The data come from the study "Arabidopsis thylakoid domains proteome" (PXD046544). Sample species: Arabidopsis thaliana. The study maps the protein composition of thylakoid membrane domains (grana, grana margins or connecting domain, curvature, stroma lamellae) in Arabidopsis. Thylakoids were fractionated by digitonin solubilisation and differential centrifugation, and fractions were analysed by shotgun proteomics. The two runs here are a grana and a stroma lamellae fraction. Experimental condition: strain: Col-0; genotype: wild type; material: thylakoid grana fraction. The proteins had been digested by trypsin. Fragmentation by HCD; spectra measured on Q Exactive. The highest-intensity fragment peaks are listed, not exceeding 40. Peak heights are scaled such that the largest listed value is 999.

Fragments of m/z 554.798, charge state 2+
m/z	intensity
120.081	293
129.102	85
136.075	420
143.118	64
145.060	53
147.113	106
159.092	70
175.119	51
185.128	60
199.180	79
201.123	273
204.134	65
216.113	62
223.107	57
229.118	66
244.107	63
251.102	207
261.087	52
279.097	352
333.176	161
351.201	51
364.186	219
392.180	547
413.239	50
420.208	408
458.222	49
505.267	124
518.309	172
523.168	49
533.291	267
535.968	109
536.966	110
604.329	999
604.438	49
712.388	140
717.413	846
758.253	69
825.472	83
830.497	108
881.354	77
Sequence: [+27.9949]-SYLIAISGEK, probability 65% / S[+27.9949]YLIAISGEK, probability 25%
Neutral mass: 1107.581 Da
Peaks accounted for (best match): y6 604.329, y7 717.413, b3 392.180, immonium Y 136.075, y4 420.208, b2 279.097, int(IS) 201.123, y5 533.291, a3 364.186, a2 251.102, y3 333.176, b4 505.267, y8 830.497, y1 147.113, y1-18 129.102, int(IA) 185.128, int(SG) 145.060, b2-18 261.087